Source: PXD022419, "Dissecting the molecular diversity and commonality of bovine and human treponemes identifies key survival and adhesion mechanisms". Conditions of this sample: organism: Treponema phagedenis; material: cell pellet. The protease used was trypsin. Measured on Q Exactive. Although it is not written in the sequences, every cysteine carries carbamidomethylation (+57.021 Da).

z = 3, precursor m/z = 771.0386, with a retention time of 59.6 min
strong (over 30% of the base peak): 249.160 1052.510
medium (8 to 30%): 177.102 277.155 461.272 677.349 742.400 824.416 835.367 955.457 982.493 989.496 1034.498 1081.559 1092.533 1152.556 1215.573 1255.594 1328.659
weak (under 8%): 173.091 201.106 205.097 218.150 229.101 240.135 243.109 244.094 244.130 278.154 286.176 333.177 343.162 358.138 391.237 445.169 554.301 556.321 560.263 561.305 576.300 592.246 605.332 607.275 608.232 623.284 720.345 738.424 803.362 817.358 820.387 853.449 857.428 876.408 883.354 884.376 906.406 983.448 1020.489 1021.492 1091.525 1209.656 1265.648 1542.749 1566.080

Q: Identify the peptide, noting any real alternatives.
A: YLYSNQDVLYPMFTDKDAK
ID confidence: secure
Could also be: nothing close

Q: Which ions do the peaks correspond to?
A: 201.11: internal PM-CO | 218.15: y2 | 229.10: internal PM | 243.11: internal NQ | 244.09: internal QD | 244.13: internal DK | 249.16: a2 | 277.16: b2 | 333.18: y3 | 343.16: internal QDV | 358.14: internal NQD | 445.17: internal SNQD | 461.27: y4 | 576.30: y5 | 592.25: internal PMFTD | 623.28: b5-H2O | 677.35: y6 | 824.42: y7 | 884.38: b7 | 955.46: y8 | 983.45: b8 | 1034.50: y9-H2O | 1052.51: y9 | 1215.57: y10 | 1328.66: y11 | 1542.75: y13
Probably co-isolated: GFEKVEDALYLMK (2+, m/z 771.90): 205.10: b2 | 278.15: y2 | 391.24: y3 | 554.30: y4 | 561.31: b5 | 738.42: y6 | 853.45: y7 | 876.41: b8 | 982.49: y8 | 989.50: b9 | 1081.56: y9 | 1152.56: b10 | 1209.66: y10 | 1265.65: b11